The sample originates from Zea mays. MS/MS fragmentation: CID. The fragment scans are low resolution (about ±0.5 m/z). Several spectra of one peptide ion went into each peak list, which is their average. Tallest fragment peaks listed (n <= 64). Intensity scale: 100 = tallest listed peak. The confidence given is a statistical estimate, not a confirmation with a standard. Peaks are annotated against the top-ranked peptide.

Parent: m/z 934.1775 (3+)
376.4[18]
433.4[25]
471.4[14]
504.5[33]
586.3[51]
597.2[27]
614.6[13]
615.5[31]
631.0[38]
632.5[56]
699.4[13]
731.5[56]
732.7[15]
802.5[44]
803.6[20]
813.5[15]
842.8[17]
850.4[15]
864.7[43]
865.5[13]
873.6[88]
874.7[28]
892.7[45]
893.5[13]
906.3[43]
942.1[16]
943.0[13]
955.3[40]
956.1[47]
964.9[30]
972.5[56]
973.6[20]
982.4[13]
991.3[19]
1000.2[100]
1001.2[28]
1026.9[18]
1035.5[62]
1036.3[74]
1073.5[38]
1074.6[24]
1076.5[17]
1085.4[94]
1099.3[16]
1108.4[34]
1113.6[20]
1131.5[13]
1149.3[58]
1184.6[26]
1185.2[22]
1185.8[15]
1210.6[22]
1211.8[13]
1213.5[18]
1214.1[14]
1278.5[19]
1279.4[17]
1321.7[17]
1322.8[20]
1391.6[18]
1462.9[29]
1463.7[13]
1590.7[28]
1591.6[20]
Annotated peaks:
ion	m/z
y1	376.4
y2	433.4
y3	504.5
y4	632.5
y5	731.5
y6	802.5
y7	873.6
y8	972.5
y9	1073.5
y10	1210.6
y19++	1108.4
b3	471.4
b4	586.3
b5	699.4
b6	813.5
b9	1131.5
b11	1391.6
b12	1462.9
b13	1590.7
b14++	864.7
b16++	964.9
b17++	1000.2
b18++	1035.5
b19++	1085.4
b20++	1149.3
b21++	1184.6
y11-NH3	1321.7
y19-H2O++	1099.3
b9-H2O	1113.6
b17-H2O++	991.3
b22++ or y21-H2O++	1213.5
y5 M+1	732.7
y6 M+1	803.6
y7 M+1	874.7
y9 M+1	1074.6
y10 M+1	1211.8
b12 M+1	1463.7
b13 M+1	1591.6
Suggested sequence: (tmt)-AGLDLNC(cam)GTFLAQHTVAAVQAGK(tmt) (0.99)
PTMs: a TMT 6/10/11-plex tag on the N-terminus, carbamidomethylation on C7 and a TMT 6/10/11-plex tag on K23
Monoisotopic mass: 2799.5107 Da
Intensity explained: 66%
Bonds covered: 17 of 22
Residues whose order the peaks leave open: A1-L3, C7-T9, F10-L11